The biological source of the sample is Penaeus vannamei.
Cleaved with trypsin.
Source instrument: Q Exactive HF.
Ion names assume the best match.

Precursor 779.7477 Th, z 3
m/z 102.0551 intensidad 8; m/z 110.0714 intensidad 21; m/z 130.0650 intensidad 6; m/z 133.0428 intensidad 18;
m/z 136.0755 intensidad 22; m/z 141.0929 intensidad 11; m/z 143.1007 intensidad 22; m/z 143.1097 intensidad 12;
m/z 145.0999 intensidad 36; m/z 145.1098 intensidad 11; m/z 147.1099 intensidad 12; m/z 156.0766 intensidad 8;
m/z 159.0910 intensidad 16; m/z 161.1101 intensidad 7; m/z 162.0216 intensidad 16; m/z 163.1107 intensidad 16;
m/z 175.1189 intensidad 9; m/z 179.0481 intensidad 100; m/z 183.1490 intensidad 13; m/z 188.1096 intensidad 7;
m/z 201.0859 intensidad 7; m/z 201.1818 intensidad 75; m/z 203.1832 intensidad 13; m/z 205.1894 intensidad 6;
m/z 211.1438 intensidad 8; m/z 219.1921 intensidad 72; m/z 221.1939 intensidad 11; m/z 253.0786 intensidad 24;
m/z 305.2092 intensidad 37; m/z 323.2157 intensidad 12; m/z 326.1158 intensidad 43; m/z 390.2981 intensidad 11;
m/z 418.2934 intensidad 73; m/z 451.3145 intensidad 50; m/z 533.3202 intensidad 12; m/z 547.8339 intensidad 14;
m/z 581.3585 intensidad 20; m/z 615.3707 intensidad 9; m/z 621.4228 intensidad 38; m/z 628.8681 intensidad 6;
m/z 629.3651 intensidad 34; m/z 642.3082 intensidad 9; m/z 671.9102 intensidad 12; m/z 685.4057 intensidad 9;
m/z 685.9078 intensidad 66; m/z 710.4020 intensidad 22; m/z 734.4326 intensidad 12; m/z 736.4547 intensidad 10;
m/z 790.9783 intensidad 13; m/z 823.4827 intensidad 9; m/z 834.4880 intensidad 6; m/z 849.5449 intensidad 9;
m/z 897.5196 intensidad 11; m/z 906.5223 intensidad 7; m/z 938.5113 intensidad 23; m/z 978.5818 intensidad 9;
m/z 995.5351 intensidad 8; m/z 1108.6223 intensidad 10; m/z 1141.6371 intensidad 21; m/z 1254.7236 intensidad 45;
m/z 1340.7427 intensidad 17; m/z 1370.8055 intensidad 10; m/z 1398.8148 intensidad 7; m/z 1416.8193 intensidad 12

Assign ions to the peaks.
y1 = 179.0481, y2 = 326.1158, b1 = 418.2934, b2 = 533.3202, b4 2+ = 547.8339, b5 2+ = 629.3651, b6 = 1370.8055, b6 2+ = 685.9078, b7 2+ = 734.4326, b8 2+ = 790.9783, b9 2+ = 834.4880, b11 2+ = 906.5223, b11-H2O 2+ = 897.5196, a1 = 390.2981, immonium E = 102.0551, immonium C(cam) = 133.0428, immonium Y = 136.0755, cleaved tag = 305.2092

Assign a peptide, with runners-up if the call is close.
[iTRAQ8plex]-LDK[iTRAQ8plex]EYLPISGSAEFC[Carbamidomethyl] 99%

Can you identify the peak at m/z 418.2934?
Peak at m/z 418.2934, assigned b1: the first residue (L), charge 1+.

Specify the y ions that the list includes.
y1 and y2.

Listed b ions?
b1, b2, b4, b5, b6, b7, b8, b9 and b11.